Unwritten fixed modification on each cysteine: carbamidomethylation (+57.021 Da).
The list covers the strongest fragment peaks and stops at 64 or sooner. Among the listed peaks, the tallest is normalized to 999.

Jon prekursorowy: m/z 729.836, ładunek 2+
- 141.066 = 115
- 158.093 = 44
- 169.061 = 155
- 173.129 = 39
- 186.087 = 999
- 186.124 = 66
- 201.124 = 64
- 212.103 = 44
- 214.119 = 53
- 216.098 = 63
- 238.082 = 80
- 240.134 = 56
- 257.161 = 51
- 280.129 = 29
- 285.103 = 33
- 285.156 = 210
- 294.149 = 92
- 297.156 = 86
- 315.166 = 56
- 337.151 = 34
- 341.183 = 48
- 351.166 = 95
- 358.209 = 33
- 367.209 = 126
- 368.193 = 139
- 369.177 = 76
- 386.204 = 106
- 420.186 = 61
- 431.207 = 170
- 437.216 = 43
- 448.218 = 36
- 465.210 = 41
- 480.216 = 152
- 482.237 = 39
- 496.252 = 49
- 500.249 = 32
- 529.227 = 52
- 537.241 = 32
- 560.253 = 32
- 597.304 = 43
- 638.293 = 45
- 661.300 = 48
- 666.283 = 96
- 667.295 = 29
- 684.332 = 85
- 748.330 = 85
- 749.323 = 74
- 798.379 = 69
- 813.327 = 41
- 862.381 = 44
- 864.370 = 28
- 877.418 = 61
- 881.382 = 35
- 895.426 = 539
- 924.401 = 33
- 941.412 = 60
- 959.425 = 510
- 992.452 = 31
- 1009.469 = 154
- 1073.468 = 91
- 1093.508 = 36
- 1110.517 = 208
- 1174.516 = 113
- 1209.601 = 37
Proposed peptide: ANVTNPNSTEHM[+15.9949]K - near certain, 99%
Modifications: oxidation on M12
Formula: C58H95N19O23S
Calculated mass: 1457.6569 Da
From protein: Importin subunit beta-1 (KPNB1, Q14974)
Position in protein: 135-147
Observed mass: 1457.657 Da
Order not shown by the fragments: A1-N2, M12-K13
Fragment ions:
* 158.09 = a2
* 169.06 = b2-NH3
* 173.13 = int(VT-CO)
* 186.09 = b2
* 186.12 = int(NV-CO)
* 201.12 = int(VT)
* 212.10 = int(NP)
* 214.12 = int(NV)
* 216.10 = int(TN)
* 257.16 = a3
* 285.10 = int(HM[+15.9949])
* 285.16 = b3
* 294.15 = y2
* 297.16 = int(NVT-H2O)
* 315.17 = int(NVT)
* 358.21 = a4
* 367.21 = y3-CH4SO
* 368.19 = b4-H2O
* 369.18 = b4-NH3
* 386.20 = b4
* 431.21 = y3
* 448.22 = y8-CH4SO^2
* 480.22 = y8^2
* 482.24 = b5-H2O
* 496.25 = y4-CH4SO
* 500.25 = b5
* 529.23 = int(PNSTE)
* 537.24 = y9^2
* 560.25 = y4
* 597.30 = b6
* 661.30 = y5
* 666.28 = int(PNSTEH)
* 684.33 = y6-CH4SO
* 748.33 = y6
* 798.38 = b8
* 862.38 = y7
* 895.43 = y8-CH4SO
* 941.41 = y8-H2O
* 959.43 = y8
* 1009.47 = y9-CH4SO
* 1073.47 = y9
* 1110.52 = y10-CH4SO
* 1174.52 = y10

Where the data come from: Sample organism: Homo sapiens. Sample details: clinical group: histologically normal; time: adult; material: monocytes; extract: basic reversed-phase peptide fractionation; method: basic reversed-phase fractionation, LTQ Orbitrap Elite; fraction: 11. MS/MS fragmentation: HCD.